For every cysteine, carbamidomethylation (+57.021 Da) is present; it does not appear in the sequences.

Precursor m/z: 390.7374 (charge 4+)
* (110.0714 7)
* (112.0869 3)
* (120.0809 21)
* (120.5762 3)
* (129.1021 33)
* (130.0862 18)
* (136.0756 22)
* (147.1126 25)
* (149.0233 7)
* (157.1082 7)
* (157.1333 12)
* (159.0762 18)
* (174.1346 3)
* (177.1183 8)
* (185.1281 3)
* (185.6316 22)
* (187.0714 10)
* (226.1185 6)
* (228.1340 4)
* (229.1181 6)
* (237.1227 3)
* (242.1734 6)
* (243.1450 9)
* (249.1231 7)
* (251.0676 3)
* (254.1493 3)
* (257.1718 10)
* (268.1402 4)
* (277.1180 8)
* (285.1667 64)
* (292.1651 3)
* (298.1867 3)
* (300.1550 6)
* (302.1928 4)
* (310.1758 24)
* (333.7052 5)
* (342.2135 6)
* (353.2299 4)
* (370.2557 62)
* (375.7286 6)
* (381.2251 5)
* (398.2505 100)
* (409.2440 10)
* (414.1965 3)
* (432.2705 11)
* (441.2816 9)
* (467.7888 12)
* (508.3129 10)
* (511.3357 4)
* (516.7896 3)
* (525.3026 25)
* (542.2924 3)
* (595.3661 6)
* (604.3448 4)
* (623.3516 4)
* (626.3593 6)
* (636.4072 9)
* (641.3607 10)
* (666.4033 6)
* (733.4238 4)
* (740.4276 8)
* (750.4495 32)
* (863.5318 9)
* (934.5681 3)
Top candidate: RQIIDAINKVVYK
Assignment confidence: near certain
Modified residues: none | Molecular formula: C71H122N20O19 | Precursor mass error: +0.6 ppm | Cleavages seen: 11 of 12 | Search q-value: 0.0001 | From protein: Collagen alpha-3(VI) chain (COL6A3, P12111) | Position in protein: 1700-1712 | Organism: Homo sapiens | Order not fixed by the main ion series: R1-Q2
Fragment annotation:
imm. R-NH3 112.09
y(1)-H2O 129.10
y(1)-NH3 130.09
imm. Y 136.08
y(1) 147.11
int AI-CO 157.13
int DA-CO 159.08
int AI 185.13
int DA 187.07
int IN 228.13
int ID 229.12
int NK 243.15
a(2) 257.17
b(2)-NH3 268.14
b(2) 285.17
y(2)-H2O 292.17
int IDA 300.16
y(2) 310.18
int NKV 342.21
a(3) 370.26
y(6)^2 375.73
b(3)-NH3 381.23
b(3) 398.25
y(3) 409.24
int DAIN 414.20
y(7)^2 432.27
int NKVV 441.28
y(8)^2 467.79
y(4) 508.31
b(4) 511.34
y(9)-NH3^2 516.79
y(9)^2 525.30
b(5) 626.36
y(5) 636.41
y(6)-NH3 733.42
y(6) 750.45
y(7) 863.53
y(8) 934.57

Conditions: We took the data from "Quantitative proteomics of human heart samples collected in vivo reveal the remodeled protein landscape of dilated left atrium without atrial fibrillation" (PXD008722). The sample was sourced from Homo sapiens. Experimental condition: material: right atrium biopsy; clinical group: mitral valve regurgitation; fraction: 6. The digestion used trypsin. The mass spectrometer used was Q Exactive, with HCD as the fragmentation method.